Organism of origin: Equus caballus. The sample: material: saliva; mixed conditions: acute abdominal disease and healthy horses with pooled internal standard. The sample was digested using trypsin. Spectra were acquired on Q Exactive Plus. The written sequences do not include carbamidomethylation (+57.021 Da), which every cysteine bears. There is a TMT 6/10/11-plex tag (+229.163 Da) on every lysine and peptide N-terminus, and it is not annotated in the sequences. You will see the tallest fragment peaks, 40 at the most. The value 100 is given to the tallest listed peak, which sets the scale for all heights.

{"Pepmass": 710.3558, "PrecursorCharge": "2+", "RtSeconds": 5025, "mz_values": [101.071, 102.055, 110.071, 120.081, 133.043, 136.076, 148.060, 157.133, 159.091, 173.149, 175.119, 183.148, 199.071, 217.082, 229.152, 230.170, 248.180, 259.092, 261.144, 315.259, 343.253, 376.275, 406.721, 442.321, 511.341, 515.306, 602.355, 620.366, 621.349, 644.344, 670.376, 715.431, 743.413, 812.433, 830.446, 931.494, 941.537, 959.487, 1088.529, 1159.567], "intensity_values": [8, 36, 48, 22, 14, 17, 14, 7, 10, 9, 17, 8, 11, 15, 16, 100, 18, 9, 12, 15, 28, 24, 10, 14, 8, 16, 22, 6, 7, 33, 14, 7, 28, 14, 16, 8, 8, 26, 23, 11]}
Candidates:
1) LGDEVSEEALE (confident, 99%)
PTMs: only the fixed ones
Elemental formula: C57[13C]4H99N12[15N]O25
Calculated monoisotopic mass: 1418.6980 Da
Bond coverage: 9 of 10
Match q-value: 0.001
Species: Equus caballus
Cleavage: one end was not made by the enzyme
Order not fixed by the main ion series: G2-D3
Explained peaks:
m/z 102.055: immonium E
m/z 148.060: y1
m/z 230.170: cleaved tag
m/z 261.144: y2
m/z 315.259: a1
m/z 343.253: b1
m/z 515.306: b3
m/z 644.344: b4
m/z 743.413: b5
m/z 812.433: b6-H2O
m/z 830.446: b6
m/z 931.494: a7
m/z 959.487: b7
m/z 1088.529: b8
m/z 1159.567: b9